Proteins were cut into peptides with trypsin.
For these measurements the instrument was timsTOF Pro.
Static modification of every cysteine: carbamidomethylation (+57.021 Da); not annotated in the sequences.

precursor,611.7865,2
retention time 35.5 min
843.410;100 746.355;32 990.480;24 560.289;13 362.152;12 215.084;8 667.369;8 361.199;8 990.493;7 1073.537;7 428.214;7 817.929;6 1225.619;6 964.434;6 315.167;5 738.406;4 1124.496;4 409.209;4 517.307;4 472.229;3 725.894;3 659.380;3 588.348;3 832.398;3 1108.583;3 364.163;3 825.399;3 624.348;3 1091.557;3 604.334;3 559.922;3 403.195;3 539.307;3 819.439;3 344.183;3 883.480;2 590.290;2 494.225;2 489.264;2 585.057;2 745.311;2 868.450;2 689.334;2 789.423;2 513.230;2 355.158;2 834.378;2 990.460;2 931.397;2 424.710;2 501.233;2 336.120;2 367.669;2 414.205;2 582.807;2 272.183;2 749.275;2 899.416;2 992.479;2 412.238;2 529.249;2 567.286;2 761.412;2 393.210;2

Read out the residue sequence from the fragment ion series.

Since the precursor at m/z 611.7865 has charge 2+, its neutral mass is 1221.558 Da.

y-ion ladder, read starting at the C-terminus, from H2O plus a proton (19.018):
y2 361.199: +342.181 = a gap consistent with R + W
y3 489.264: +128.065 = Q
y4 560.289: +71.025 = A
y5 689.334: +129.045 = E
y6 746.355: +57.021 = G
y7 843.410: +97.055 = P
y8 990.480: +147.070 = F
Remainder from the last y ion to MH+: 232.09 = a gap consistent with M + T

Sequence with mass gaps: <gap 232.09>FPGEAQ<gap 342.181>.

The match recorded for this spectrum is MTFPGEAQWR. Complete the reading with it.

Gap 232.09 -> MT (232.088)
Gap 342.181 -> WR (342.180)
The peptide's calculated mass is 1221.560 Da.

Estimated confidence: near certain
Annotated peaks:
m/z 215.08: b2-H2O+
m/z 355.16: int. PGEA
m/z 361.20: y2+
m/z 362.15: b3-H2O+
m/z 403.20: int. TFPG
m/z 472.23: y3-NH3+
m/z 489.26: y3+
m/z 560.29: y4+
m/z 689.33: y5+
m/z 746.36: y6+
m/z 825.40: y7-H2O+
m/z 843.41: y7+
m/z 990.48: y8+